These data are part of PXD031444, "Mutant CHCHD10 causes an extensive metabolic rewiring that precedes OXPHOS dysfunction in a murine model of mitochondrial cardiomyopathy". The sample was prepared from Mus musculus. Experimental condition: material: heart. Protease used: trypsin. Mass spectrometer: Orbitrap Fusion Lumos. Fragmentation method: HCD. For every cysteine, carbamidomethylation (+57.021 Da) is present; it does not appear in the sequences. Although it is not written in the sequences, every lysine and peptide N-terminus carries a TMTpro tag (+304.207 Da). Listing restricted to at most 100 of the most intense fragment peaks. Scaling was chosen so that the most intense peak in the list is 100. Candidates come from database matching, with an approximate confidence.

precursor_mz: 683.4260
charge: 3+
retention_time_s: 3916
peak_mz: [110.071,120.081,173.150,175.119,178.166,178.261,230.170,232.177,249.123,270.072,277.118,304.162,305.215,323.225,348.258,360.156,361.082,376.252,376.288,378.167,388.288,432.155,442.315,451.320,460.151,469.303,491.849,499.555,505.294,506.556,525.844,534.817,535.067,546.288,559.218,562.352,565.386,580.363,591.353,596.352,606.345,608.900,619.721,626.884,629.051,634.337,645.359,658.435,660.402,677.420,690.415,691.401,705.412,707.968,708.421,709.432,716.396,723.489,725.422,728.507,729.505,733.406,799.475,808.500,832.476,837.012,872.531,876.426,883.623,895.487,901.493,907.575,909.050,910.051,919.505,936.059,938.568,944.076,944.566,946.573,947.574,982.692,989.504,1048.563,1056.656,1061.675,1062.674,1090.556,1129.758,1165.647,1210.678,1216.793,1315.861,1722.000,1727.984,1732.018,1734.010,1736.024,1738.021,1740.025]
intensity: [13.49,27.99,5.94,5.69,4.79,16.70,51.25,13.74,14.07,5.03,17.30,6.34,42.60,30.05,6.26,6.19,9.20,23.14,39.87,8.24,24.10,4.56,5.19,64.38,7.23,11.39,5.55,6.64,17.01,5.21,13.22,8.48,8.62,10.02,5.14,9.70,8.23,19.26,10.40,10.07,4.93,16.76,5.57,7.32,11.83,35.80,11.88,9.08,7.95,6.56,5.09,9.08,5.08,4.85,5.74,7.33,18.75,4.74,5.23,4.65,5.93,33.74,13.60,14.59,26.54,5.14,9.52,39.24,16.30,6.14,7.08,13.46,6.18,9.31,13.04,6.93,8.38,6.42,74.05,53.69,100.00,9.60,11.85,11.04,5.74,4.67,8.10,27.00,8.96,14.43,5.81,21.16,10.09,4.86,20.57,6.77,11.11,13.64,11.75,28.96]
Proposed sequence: AEEVVSFVKK (almost certain, 99%)
Modifications: only the fixed ones; Formula: C76[13C]21H161N15[15N]6O25; Calculated mass: 2047.2499 Da; Explained intensity: 32%; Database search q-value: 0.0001; From protein: FUN14 domain-containing protein 2 (Fundc2, Q9D6K8); Location: 124-133; Precursor neutral mass: 2047.256 Da
Annotated peaks: 451.320 -> y1+; 883.623 -> y2+; 442.315 -> y2++; 982.692 -> y3+; 491.849 -> y3++; 1129.758 -> y4+; 565.386 -> y4++; 1216.793 -> y5+; 608.900 -> y5++; 1315.861 -> y6+; 658.435 -> y6++; 707.968 -> y7++; 837.012 -> y9++; 376.252 -> b1+; 505.294 -> b2+; 634.337 -> b3+; 733.406 -> b4+; 832.476 -> b5+; 919.505 -> b6+; 1165.647 -> b8+; 799.475 -> b9++; 901.493 -> b6-H2O+; 1048.563 -> b7-H2O+; 348.258 -> a1+; 606.345 -> a3+; 705.412 -> a4+; 677.420 -> parent-H2O+++; 120.081 -> Imm-F; 305.215 -> tag ion